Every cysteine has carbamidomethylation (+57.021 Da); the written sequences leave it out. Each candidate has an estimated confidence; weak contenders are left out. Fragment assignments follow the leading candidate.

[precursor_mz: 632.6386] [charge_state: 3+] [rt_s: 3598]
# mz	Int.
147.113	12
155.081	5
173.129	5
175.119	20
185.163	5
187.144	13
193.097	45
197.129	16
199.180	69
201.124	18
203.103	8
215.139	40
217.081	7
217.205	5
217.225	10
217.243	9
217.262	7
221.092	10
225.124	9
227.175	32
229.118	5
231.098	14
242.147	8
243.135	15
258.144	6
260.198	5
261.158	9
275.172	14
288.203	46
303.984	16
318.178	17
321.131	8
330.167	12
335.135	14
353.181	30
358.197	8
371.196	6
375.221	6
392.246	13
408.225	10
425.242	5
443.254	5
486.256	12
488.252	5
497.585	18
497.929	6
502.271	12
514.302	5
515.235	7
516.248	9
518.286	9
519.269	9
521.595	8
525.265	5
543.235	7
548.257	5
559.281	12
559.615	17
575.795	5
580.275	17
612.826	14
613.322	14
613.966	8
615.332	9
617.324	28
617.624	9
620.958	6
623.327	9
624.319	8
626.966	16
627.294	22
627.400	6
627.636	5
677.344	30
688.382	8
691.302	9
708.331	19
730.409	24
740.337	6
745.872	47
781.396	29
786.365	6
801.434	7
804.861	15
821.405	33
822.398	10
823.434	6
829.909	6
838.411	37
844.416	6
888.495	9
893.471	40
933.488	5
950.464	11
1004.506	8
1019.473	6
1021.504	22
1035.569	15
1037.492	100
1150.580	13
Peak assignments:
* 175.12 = y1
* 288.20 = y2
* 514.30 = y4
* 392.25 = y6^2
* 612.83 = y9^2
* 677.34 = y10^2
* 745.87 = y11^2
* 781.40 = y12^2
* 838.41 = y13^2
* 559.28 = y13^3
* 221.09 = b2
* 335.14 = b3
* 543.24 = b5
* 740.34 = b12^2
* 804.86 = b13^2
* 829.91 = y13-NH3^2
* 193.10 = a2
* 515.24 = a5
* 626.97 = parent-NH3^3
* 559.62 = y13^3 M+1
* 613.32 = y9^2 M+1
Ranking:
1) GYNAHEYYDRLPELR	99%
Modifications: none
Formula: C85H122N24O26
Monoisotopic mass: 1894.8962 Da
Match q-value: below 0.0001
From protein: Glycogen phosphorylase, brain form (PYGB, Q3B7M9)
Residues: 726-740
Species: Bos taurus
Probably co-isolated: ELQYIDAIGNK, 2+, precursor 632.33. Ions: y1 147.11, b2 243.14, y2 261.16, y3 318.18, b3 371.20, y6 617.32, y7 730.41, y8 893.47

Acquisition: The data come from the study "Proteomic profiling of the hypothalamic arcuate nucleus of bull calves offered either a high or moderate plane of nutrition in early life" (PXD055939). Taxon: Bos taurus. Conditions of this sample: material: hypothalamic arcuate nucleus. The peptides come from proteins digested with trypsin. Acquisition details: instrument Q Exactive HF, fragmentation HCD.